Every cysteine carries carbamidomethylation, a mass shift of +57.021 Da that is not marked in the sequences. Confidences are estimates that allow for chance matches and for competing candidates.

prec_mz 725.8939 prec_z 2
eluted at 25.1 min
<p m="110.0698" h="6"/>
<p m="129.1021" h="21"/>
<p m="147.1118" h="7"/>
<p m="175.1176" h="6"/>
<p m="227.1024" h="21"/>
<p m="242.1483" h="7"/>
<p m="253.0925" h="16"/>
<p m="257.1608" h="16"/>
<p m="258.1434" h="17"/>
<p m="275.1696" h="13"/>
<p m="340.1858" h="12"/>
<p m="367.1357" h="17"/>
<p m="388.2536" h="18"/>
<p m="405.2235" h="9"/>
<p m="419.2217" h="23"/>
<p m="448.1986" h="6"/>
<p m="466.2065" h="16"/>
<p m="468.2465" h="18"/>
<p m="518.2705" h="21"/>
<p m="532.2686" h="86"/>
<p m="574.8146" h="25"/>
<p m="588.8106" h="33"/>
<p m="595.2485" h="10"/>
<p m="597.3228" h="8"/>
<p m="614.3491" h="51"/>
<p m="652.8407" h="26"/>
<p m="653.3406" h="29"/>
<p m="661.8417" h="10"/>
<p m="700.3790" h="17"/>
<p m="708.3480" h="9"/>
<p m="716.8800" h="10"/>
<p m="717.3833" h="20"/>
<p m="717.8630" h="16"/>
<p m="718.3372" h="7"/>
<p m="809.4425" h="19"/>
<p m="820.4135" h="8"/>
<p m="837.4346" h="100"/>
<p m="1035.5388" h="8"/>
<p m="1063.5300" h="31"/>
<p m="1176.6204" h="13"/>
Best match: GPREIFHPEIQK
P(correct): 0.90
Calculated monoisotopic mass: 1449.7728 Da
Intensity explained: 79%
Bonds covered: 5 of 11
Observed mass: 1449.773 Da
Order not shown by the fragments: G1-F6, P8-E9
Interpreted peaks:
110.0698 immonium H
129.1021 y1-H2O
147.1118 y1
227.1024 int(PE)
242.1483 int(IQ)
257.1608 y2-H2O
258.1434 y2-NH3
275.1696 y2
340.1858 int(PEI)
388.2536 y3
419.2217 b7 2+
468.2465 int(PEIQ)
532.2686 b9 2+
588.8106 b10 2+
597.3228 y5-NH3
614.3491 y5
652.8407 b11 2+
653.3406 b11 2+ isotope
700.3790 b6
716.8800 prec-H2O 2+
717.3833 prec-NH3 2+
809.4425 a7
820.4135 b7-NH3
837.4346 b7
1035.5388 a9
1063.5300 b9
1176.6204 b10

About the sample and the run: Conditions of this sample: run type: standard. How were the ions fragmented? By HCD. The sample consists of synthetic peptides.